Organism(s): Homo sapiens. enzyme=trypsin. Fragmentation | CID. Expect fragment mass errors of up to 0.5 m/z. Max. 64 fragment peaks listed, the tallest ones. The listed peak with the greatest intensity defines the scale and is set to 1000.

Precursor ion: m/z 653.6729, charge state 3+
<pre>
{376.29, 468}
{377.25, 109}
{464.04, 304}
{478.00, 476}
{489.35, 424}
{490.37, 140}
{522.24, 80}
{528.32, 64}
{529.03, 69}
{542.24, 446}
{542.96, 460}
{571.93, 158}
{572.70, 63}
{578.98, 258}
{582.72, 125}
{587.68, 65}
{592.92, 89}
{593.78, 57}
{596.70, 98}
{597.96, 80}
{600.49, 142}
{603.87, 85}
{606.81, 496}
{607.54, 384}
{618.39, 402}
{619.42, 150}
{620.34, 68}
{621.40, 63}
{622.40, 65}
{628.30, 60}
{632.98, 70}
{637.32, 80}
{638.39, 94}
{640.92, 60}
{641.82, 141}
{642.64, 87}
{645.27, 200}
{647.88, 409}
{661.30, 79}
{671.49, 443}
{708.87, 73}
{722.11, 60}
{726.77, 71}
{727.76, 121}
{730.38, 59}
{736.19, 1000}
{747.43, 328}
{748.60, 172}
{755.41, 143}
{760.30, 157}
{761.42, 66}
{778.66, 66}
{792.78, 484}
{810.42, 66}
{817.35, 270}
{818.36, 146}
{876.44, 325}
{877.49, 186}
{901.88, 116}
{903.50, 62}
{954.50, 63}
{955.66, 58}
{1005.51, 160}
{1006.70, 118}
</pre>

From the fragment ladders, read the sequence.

Precursor neutral mass is 1957.997 Da (m/z 653.6729, charge state 3+).

y ions read from the C-terminal end; the starting point is water plus a proton (19.018):
y1 376.29: +357.27 = K(+229.16)
y2 489.35: +113.06 = L/I
y3 618.39: +129.04 = E
y4 747.43: +129.04 = E
y5 876.44: +129.01 = E
y6 1005.51: +129.07 = E
Intact peptide (MH+) less the final y ion: 953.49 = a gap that this step does not resolve

The b ladder begins at 1.007 (a proton) and is read from the N-terminus:
b ion 661.30: +660.29 = a gap that this step does not resolve
b ion 760.30: +99.00 = V
b ion 817.35: +57.05 = G
b ion 954.50: +137.15 = H

Partial sequence: {660.29}VGHEEEELK(tmt). Read L as L or I.

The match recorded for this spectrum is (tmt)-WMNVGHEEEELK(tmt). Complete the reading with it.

660.29: (tmt)-WMN, 660.326 by calculation
Total: 1957.997 Da calculated, 1957.997 Da from the precursor.

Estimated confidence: 0.99
Ion assignments: b(10)^2+ (736.19), b(8)^2+ (606.81), b(11)^2+ (792.78), b(6)^2+ (478.00), y(1) (376.29), b(7)^2+ (542.24), b(9)^2+ (671.49), y(2) (489.35), parent-18^3+ (647.88), y(3) (618.39), y(4) (747.43), y(5) (876.44), b(5) (817.35), y(5) iso1 (877.49), y(4) iso1 (748.60), y(6) (1005.51), y(7)^2+ (571.93), b(4) (760.30), y(3) iso1 (619.42), b(5) iso1 (818.36), y(8)^2+ (600.49), y(2) iso1 (490.37), y(6) iso1 (1006.70), y(1) iso1 (377.25), b(8)-18^2+ (597.96), b(3) (661.30), b(10)-18^2+ (726.77), b(4) iso1 (761.42), b(6) (954.50), y(9)-18^2+ (640.92), y(4)-17 (730.38)